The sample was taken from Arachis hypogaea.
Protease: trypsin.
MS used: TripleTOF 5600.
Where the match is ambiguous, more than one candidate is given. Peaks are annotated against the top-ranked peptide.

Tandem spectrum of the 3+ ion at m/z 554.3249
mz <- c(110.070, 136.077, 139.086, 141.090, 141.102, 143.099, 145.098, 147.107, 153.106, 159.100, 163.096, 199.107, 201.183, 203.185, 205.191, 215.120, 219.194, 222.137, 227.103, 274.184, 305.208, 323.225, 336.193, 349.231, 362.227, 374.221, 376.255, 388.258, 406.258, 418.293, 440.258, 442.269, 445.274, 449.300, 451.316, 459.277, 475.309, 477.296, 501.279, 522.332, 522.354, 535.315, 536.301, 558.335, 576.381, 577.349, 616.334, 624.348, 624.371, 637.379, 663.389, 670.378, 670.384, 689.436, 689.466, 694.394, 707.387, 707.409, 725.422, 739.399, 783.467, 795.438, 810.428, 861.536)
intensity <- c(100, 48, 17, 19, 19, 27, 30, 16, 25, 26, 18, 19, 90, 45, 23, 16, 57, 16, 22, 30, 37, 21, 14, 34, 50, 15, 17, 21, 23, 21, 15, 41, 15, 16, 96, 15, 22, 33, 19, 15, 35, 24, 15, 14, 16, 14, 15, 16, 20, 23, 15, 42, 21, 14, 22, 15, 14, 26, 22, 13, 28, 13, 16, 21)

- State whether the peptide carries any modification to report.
  Modified: yes (an iTRAQ 8-plex tag on the N-terminus and an iTRAQ 8-plex tag on K10).

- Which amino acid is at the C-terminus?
  K, that is, lysine.

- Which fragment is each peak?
  451.316: y1; 522.354: y2; 477.296: b2; 637.379: y3; 406.258: b1; 449.300: a2

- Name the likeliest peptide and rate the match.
  [iTRAQ8plex]-TAFTVTVDAK[iTRAQ8plex]
Reliability: secure